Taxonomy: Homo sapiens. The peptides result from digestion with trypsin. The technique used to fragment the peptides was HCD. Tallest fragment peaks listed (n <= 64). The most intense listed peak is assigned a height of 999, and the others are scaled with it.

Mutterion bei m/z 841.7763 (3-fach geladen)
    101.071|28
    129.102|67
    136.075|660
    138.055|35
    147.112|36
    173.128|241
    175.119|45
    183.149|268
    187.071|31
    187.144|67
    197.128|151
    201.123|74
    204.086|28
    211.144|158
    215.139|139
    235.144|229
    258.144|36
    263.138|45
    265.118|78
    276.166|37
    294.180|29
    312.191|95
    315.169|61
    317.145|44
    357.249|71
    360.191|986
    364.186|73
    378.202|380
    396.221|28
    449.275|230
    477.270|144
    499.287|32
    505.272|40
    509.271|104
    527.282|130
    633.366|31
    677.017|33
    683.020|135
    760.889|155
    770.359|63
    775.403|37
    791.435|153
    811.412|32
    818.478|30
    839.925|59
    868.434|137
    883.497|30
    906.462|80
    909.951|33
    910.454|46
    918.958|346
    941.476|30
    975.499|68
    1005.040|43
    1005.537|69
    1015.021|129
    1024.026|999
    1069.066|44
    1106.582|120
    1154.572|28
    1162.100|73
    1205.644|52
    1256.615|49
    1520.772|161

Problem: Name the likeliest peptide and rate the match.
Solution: ITYVPITGGTPSMVTVDGTKTQTR, probability 0.99

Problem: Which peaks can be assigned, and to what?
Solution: 101.07 = imm(Q), 136.08 = imm(Y), 173.13 = internal VT-CO, 175.12 = y1, 183.15 = internal PI-CO, 187.14 = a2, 197.13 = b2-H2O, 201.12 = internal VT, 211.14 = internal PI, 215.14 = b2, 235.14 = internal YV-CO, 263.14 = internal YV, 265.12 = internal TY, 276.17 = y2, 294.18 = internal PIT-H2O, 312.19 = internal PIT, 317.15 = internal TGGT, 360.19 = b3-H2O, 364.19 = internal TYV, 378.20 = b3, 396.22 = y7^2, 449.28 = a4, 477.27 = b4, 505.27 = y4, 527.28 = internal PITGGT, 633.37 = y5, 760.89 = y14^2, 791.44 = y7, 811.41 = y15^2, 839.93 = y16^2, 868.43 = y17^2, 906.46 = y8, 909.95 = y18-H2O^2, 910.45 = y18-H2O^2 isotope, 918.96 = y18^2, 975.50 = y19^2, 1005.54 = y9, 1015.02 = y20-H2O^2, 1024.03 = y20^2, 1106.58 = y10, 1205.64 = y11, 1520.77 = y14

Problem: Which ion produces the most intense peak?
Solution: m/z: 1024.026 | Ion: y20^2 | Description: the last 20 residues (PITGGTPSMVTVDGTKTQTR), charge 2+

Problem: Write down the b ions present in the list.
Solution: b2, b3 and b4.

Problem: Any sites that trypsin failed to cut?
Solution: Missed after K20; count 1.